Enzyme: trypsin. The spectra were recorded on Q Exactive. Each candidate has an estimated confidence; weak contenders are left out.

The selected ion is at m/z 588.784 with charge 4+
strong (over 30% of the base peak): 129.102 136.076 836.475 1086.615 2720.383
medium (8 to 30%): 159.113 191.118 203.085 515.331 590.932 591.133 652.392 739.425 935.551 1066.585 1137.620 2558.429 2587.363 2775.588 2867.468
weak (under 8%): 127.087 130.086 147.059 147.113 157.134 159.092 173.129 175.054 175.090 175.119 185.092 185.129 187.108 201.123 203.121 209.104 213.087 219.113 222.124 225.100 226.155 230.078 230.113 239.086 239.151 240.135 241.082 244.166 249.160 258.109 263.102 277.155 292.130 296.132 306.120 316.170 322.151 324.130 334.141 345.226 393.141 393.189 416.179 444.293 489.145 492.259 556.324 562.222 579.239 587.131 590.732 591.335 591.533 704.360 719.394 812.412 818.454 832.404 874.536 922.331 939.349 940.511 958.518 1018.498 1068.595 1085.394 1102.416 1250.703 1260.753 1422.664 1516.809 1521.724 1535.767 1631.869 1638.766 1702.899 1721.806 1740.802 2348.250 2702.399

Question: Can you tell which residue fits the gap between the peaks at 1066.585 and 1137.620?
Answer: The residue matching the gap of 71.035 is alanine (A), residue mass 71.037.

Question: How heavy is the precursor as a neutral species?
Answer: First m/z − 1.00728, then × 4: 2351.107 Da.

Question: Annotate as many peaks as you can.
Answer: Imm-Y at 136.076; a2 at 159.113; y1 at 175.119; b2 at 187.108; int. LAM at 316.170; int. PSH at 322.151; y3 at 345.226; int. DNY at 393.141; int. PSHA at 393.189; b4 at 416.179; y4 at 444.293; int. PSHAV at 492.259; y5 at 515.331; b5 at 579.239; y6 at 652.392; y7 at 739.425; y8 at 836.475; b8-17 at 922.331; y9 at 935.551; b8 at 939.349; y10 at 1066.585; b9-17 at 1085.394; b9 at 1102.416; y11 at 1137.620; y12 at 1250.703

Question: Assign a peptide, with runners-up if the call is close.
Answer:
#1 SVDNYQECYLAMVPSHAVVAR [0.99]
Probably co-isolated: LFTFHADICTLPDTEKQIKK, charge 4, m/z 587.81; its peaks: y1 at 147.113; b7 at 832.404; y7 at 874.536; y9 at 1086.615; y14 at 1631.869; y15 at 1702.899